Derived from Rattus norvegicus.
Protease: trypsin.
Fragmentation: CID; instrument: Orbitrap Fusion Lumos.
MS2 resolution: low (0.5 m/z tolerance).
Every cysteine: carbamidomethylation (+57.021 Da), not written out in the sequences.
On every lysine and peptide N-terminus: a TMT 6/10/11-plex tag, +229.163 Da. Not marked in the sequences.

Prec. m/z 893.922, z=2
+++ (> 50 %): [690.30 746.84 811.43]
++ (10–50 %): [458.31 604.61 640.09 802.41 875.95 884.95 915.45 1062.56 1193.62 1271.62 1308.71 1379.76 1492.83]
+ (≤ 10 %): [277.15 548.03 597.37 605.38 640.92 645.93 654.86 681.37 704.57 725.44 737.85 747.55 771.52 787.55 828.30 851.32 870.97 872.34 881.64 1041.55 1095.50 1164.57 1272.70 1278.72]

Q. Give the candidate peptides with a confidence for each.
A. VEPTDGSFMDAIEF
Certainty: 99%

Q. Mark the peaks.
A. 725.44: y6; 872.34: y7; 458.31: b2; 771.52: b5; 828.30: b6; 915.45: b7; 1062.56: b8; 1193.62: b9; 1308.71: b10; 1379.76: b11; 1492.83: b12; 277.15: y2-H2O; 884.95: parent-H2O 2+

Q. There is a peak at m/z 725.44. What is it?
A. At m/z 725.44 the ion is y6, which denotes the last 6 residues (MDAIEF), charge 1+.

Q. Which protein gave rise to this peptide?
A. Hydroxyacid-oxoacid transhydrogenase, mitochondrial (Adhfe1, Q4QQW3), residues 112 to 125.

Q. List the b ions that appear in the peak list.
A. b2, b5, b6, b7, b8, b9, b10, b11 and b12.